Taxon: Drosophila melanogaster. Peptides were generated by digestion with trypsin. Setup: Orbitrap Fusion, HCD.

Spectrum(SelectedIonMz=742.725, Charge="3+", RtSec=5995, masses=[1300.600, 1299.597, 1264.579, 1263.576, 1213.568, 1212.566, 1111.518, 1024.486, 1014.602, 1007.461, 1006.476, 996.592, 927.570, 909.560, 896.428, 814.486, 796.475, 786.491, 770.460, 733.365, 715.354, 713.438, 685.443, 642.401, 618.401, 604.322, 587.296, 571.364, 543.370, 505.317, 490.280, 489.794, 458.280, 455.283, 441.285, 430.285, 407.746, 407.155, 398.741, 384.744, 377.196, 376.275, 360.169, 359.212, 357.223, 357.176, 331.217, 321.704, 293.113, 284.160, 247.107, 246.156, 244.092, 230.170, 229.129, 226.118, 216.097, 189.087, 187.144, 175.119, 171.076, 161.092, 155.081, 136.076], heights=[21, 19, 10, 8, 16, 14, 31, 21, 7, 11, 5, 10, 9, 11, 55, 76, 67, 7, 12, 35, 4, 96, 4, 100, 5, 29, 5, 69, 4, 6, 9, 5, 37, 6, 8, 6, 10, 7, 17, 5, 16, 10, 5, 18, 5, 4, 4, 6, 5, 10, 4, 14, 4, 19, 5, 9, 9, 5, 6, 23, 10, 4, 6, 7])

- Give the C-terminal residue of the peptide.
  Arginine [R].

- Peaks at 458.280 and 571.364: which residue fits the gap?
  They sit 113.084 apart, and that matches leucine or isoleucine (L/I) (residue mass 113.084).

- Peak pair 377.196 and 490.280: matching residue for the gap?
  For a gap of 113.084, the match is leucine or isoleucine (L/I), with residue mass 113.084.

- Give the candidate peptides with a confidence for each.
  [TMT6plex]-EVLAATLSTSQYENLMAR, confident

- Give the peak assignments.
  136.08: imm(Y), 161.09: internal ST-CO, 171.08: internal ST-H2O, 175.12: y(1), 189.09: internal ST, 216.10: internal SQ, 229.13: y(2)-NH3, 230.17: tag ion, 244.09: internal EN, 246.16: y(2), 293.11: internal YE, 331.22: a(1), 357.18: internal ENL, 359.21: b(1), 360.17: y(3)-NH3, 377.20: y(3), 407.16: internal YEN, 430.29: a(2), 458.28: b(2), 490.28: y(4), 543.37: a(3), 571.36: b(3), 587.30: y(5)-NH3, 604.32: y(5), 642.40: b(4), 685.44: a(5), 713.44: b(5), 715.35: y(6)-H2O, 733.37: y(6), 786.49: a(6), 796.48: b(6)-H2O, 814.49: b(6), 896.43: y(7), 909.56: b(7)-H2O, 927.57: b(7), 996.59: b(8)-H2O, 1006.48: y(8)-H2O, 1007.46: y(8)-NH3, 1014.60: b(8), 1024.49: y(8), 1111.52: y(9), 1212.57: y(10), 1213.57: y(10) M+1, 1299.60: y(11), 1300.60: y(11) M+1

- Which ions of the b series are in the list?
  b1, b2, b3, b4, b5, b6, b7 and b8.